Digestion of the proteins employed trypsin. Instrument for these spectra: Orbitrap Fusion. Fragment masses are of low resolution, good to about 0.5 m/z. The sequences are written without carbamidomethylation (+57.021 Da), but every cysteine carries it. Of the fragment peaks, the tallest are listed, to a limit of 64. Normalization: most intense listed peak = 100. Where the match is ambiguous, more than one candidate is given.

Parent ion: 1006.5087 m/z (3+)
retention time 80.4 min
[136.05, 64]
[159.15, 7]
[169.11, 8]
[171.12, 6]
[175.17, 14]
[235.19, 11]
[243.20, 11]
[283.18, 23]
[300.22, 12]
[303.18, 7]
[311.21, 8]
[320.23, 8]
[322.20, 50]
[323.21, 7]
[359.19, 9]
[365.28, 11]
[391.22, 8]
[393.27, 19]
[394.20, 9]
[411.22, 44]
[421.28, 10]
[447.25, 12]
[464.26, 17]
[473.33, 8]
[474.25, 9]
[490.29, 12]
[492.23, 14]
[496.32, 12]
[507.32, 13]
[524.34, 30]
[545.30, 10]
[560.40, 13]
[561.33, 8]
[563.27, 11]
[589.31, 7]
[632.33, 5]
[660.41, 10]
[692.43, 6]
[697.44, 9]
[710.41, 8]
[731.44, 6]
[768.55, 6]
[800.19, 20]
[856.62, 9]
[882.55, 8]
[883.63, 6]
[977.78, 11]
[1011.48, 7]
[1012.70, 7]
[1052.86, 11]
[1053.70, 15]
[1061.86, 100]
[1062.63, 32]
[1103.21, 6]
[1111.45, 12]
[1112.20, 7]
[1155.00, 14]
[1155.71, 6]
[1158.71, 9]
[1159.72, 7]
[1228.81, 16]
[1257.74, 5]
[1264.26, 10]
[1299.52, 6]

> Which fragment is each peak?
{"y1": 175.17, "y2": 303.18, "y4": 473.33, "y5": 560.40, "y6": 697.44, "y7": 768.55, "y8": 882.55, "y9": 1011.48, "y10": 1158.71, "y11": 1257.74, "y14^2": 800.19, "y15^2": 856.62, "y17^2": 977.78, "y19^2": 1061.86, "y20^2": 1111.45, "y21^2": 1155.00, "y24^2": 1299.52, "b2": 159.15, "b3": 322.20, "b4": 421.28, "b5": 492.23, "b6": 563.27, "b5-18": 474.25, "b6-18": 545.30, "b7-18": 692.43, "a4": 393.27, "a5": 464.26, "imm Y": 136.05, "y8+i": 883.63, "y10+i": 1159.72}

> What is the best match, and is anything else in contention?
TGYVAAFSVPANQLPDEVFENAHSGIKR (near certain, 99%)

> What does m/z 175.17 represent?
Assignment for m/z 175.17: y1, i.e. the last residue (R), charge 1+.

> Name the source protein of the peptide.
Long-chain-fatty-acid--AMP ligase FadD32 (fadD32, A0R618), residues 513 to 540.

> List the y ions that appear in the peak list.
y1, y2, y4, y5, y6, y7, y8, y9, y10, y11, y14, y15, y17, y19, y20, y21 and y24.

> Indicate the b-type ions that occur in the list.
b2, b3, b4, b5 and b6.